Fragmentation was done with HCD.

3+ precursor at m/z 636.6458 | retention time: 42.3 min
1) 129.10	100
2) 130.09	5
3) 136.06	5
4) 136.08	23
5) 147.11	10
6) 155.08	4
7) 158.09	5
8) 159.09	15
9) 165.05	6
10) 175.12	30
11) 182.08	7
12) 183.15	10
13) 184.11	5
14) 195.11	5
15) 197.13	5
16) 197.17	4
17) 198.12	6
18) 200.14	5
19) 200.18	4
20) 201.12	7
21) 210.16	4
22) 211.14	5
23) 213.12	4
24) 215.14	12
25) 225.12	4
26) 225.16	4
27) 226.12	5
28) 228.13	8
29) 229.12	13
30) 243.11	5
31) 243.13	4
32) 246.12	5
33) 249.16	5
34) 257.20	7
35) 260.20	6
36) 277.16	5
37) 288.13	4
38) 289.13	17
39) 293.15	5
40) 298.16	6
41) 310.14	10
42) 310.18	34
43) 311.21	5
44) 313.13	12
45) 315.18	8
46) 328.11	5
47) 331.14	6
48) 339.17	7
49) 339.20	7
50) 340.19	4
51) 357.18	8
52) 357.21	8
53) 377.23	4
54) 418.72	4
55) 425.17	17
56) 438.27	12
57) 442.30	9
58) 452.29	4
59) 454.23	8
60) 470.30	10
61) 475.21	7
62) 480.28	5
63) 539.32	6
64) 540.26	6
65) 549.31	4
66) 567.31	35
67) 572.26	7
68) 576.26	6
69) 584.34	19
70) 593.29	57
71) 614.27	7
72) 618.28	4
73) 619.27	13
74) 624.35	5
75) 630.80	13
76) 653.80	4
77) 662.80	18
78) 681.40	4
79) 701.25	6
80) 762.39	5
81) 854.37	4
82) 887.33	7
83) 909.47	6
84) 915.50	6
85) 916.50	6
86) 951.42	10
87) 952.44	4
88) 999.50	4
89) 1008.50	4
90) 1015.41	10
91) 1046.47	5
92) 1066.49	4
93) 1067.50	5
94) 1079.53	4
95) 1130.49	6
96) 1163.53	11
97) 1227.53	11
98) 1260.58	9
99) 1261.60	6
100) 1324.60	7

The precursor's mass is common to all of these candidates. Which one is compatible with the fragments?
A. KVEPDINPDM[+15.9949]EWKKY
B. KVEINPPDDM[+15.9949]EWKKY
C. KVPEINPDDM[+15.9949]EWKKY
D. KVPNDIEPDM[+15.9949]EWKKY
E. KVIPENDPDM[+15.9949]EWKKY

Candidate B, KVEINPPDDM[+15.9949]EWKKY. Compare the matched b and y ions: 6 for A, 14 for B, 9 for C, 5 for D and 8 for E.

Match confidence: secure, 99%
Peaks accounted for: {"y1": 182.08, "y2": 310.18, "y3": 438.27, "y4": 624.35, "y8": 1130.49, "y9": 1227.53, "y9++": 614.27, "y10": 1324.60, "y10++": 662.80, "b3": 357.21, "b4": 470.30, "b5": 584.34, "b6": 681.40, "b9": 1008.50, "y2-NH3": 293.15, "y8-CH4SO": 1066.49, "y9-CH4SO": 1163.53, "y10-CH4SO++": 630.80, "y10-H2O++": 653.80, "b2-H2O": 210.16, "b2-NH3": 211.14, "b3-H2O": 339.20, "b3-NH3": 340.19, "b4-H2O": 452.29, "b5-NH3": 567.31, "a2": 200.18, "a4": 442.30, "int(PPD)": 310.14, "int(PDD)": 328.11, "int(EIN-H2O)": 339.17, "int(EIN)": 357.18, "int(PPDD)": 425.17, "int(EINP)": 454.23, "int(PPDDM[+15.9949]E)": 701.25, "Y immonium": 136.08, "W immonium": 159.09}